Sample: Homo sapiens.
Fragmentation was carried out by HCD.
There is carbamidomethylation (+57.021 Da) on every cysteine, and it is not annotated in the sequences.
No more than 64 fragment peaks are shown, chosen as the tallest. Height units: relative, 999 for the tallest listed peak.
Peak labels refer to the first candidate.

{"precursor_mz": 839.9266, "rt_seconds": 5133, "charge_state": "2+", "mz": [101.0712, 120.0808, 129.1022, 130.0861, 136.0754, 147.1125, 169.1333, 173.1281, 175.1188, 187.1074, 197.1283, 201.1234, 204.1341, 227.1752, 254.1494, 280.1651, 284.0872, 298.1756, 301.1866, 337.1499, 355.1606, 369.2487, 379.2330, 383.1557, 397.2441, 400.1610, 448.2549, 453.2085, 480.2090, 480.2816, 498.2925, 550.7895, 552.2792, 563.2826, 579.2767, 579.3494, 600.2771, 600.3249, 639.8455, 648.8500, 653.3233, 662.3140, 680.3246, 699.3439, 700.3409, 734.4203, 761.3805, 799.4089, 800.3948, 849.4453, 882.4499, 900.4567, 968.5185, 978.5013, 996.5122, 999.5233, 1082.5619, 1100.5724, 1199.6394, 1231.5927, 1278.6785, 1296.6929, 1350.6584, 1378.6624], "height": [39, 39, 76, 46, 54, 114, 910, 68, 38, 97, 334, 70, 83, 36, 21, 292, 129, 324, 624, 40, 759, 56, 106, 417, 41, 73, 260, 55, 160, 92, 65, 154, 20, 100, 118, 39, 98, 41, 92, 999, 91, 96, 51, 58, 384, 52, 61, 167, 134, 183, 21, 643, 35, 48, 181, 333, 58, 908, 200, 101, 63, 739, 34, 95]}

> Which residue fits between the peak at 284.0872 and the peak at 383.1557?
The gap amounts to 99.0685; the matching residue is valine (V) at residue mass 99.0684.

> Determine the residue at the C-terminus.
Lysine, symbol K.

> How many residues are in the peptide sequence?
A total of 16 residues.

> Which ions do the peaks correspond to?
147.1125: y_1 | 204.1341: y_2 | 301.1866: y_3 | 448.2549: y_4 | 563.2826: y_5 | 700.3409: y_6 | 799.4089: y_7 | 900.4567: y_8 | 999.5233: y_9 | 1100.5724: y_10 | 550.7895: y_10(2+) | 1199.6394: y_11 | 600.3249: y_11(2+) | 1296.6929: y_12 | 648.8500: y_12(2+) | 284.0872: b_3 | 383.1557: b_4 | 480.2090: b_5 | 579.2767: b_6 | 680.3246: b_7 | 1231.5927: b_12 | 1378.6624: b_13 | 129.1022: y_1-H2O | 130.0861: y_1-NH3 | 187.1074: y_2-NH3 | 882.4499: y_8-H2O | 1082.5619: y_10-H2O | 1278.6785: y_12-H2O | 639.8455: y_12-H2O(2+) | 662.3140: b_7-H2O | 761.3805: b_8-H2O | 355.1606: a_4 | 1350.6584: a_13 | 169.1333: internal VP-CO | 173.1281: internal VT-CO | 197.1283: internal VP | 201.1234: internal VT | 280.1651: internal PVT-H2O | 298.1756: internal PVT | 397.2441: internal VPVT | 400.1610: internal HDF | 453.2085: internal TVHD | 498.2925: internal PVTVT | 101.0712: immonium Q | 120.0808: immonium F

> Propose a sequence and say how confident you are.
[Gln->pyro-Glu]-QGDVPVTVTVHDFPGK
ID confidence: 0.99